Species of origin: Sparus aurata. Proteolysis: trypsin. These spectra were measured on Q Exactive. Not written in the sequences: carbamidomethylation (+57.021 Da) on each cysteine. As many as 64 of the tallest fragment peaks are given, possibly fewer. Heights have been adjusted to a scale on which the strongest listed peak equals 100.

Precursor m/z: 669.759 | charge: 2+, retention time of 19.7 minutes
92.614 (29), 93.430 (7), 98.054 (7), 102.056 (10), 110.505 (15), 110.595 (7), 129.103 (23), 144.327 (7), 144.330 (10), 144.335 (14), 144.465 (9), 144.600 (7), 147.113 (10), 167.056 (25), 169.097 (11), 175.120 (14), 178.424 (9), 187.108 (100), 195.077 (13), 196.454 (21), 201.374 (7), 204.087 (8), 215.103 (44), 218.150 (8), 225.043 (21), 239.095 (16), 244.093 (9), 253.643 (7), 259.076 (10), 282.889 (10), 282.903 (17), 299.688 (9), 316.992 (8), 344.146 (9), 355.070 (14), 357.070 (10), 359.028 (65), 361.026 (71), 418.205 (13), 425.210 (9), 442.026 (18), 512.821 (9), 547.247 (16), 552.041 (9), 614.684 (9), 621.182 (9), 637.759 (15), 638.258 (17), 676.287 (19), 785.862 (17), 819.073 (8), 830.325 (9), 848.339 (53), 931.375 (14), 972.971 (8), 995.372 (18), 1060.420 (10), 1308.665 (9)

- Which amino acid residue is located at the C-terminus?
  Arginine, R.

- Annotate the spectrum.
  175.120 (y1), 418.205 (y3), 547.247 (y4), 676.287 (y5), 848.339 (y7), 995.372 (y8), 215.103 (b2), 344.146 (b3), 830.325 (y7-H2O), 931.375 (y8-CH4SO), 1060.420 (y9-CH4SO), 187.108 (a2), 637.759 (precursor-CH4SO^2), 102.056 (immonium E), 638.258 (precursor-CH4SO^2 isotope)

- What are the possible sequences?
  1. DVEM[+15.9949]GDEEQDR - 0.99

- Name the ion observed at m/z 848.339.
  m/z 848.339, ion y7, the last 7 residues (GDEEQDR), charge 1+.

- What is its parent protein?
  protein O-GlcNAcase (ogal, A0A671TJV9), residues 301 to 311.

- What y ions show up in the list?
  y1, y3, y4, y5, y7 and y8.